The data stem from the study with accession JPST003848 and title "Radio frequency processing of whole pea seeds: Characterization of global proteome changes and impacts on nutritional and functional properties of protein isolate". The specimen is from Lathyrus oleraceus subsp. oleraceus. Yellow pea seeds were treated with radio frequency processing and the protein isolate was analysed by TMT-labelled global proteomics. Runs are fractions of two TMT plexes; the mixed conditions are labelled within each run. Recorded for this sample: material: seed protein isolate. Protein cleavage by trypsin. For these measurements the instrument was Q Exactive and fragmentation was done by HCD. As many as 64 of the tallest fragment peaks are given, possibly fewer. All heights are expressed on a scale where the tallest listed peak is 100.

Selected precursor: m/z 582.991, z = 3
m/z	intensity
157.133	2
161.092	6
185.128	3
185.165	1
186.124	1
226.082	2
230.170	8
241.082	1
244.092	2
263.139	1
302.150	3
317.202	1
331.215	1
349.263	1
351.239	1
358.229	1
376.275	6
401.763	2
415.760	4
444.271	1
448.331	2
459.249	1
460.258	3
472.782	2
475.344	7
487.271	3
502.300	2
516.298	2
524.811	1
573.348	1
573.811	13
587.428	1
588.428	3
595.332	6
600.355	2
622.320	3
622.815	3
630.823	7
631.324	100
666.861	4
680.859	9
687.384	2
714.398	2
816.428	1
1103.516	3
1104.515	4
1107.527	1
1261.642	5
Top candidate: (tmt)-K(tmt)NEGGSDDVIIAA (99%)
Intensity explained: 69%
Bond coverage: 10 of 12
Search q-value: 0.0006
From protein: Seed biotin-containing protein SBP65 (KIW84_057599, A0A9D4X1H4)
Protein positions: 568-580
Taxon: Pisum sativum
Measured neutral mass: 1745.951 Da
Residues the ladder does not order: none
Marked peaks: int IA-CO = 157.13, y2+ = 161.09, int IA = 185.13, int NE-H2O = 226.08, cleaved tag = 230.17, int NE = 244.09, b2++ = 351.24, b3++ = 415.76, b4++ = 444.27, b5++ = 472.78, b6++ = 516.30, b7++ = 573.81, b1+ = 587.43, b8-H2O++ = 622.32, b8-NH3++ = 622.82, b8++ = 631.32, b9++ = 680.86, b8+ = 1261.64